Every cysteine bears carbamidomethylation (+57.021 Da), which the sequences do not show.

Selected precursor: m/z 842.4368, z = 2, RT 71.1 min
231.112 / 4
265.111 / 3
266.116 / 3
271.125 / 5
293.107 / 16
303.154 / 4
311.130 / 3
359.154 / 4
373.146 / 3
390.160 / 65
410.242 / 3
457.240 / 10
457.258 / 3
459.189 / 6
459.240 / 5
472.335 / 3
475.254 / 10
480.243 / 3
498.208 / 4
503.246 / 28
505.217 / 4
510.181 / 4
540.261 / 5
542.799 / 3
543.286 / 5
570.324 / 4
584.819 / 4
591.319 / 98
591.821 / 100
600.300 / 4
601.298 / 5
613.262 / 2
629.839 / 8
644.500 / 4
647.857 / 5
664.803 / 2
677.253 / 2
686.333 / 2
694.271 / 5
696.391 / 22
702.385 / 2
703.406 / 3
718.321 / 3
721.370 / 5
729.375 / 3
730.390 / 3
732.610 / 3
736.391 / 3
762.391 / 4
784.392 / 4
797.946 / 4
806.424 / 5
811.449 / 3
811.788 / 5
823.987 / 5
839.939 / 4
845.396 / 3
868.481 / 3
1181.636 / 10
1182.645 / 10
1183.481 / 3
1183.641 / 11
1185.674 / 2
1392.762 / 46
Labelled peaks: y6 = 702.385 | y10^2 = 542.799 | y11 = 1181.636 | y11^2 = 591.319 | y12^2 = 647.857 | y13^2 = 696.391 | b2 = 293.107 | b3 = 390.160 | b4 = 503.246 | b5 = 600.300 | a2 = 265.111 | a4 = 475.254 | internal-PPIGD = 480.243 | y11^2+i = 591.821 | y11+i = 1182.645 | y11+2i = 1183.641
Ranking:
* EYPIPPIGDDDILVK | moderate, 75%
* EYPLPPLGDDDILVK | very weak, 15%
Measured neutral mass: 1682.859 Da

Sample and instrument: Proteolysis was carried out with trypsin.